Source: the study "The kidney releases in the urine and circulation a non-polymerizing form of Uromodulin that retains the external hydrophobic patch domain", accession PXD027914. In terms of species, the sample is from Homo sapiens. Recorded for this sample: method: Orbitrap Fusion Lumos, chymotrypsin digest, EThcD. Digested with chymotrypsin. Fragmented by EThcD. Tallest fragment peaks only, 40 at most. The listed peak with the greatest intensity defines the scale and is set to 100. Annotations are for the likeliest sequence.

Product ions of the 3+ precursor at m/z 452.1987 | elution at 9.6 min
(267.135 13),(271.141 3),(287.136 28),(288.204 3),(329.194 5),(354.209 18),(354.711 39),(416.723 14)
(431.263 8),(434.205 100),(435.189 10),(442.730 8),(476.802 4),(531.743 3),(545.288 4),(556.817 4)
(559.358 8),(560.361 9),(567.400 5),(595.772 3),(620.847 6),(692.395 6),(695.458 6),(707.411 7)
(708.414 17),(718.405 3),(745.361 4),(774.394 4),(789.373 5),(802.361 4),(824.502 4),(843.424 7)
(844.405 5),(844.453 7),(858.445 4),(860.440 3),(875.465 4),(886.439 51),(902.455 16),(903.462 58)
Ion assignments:
531.743	c8²⁺
595.772	c9²⁺
Leading candidate: NMDRENREQY, 0.60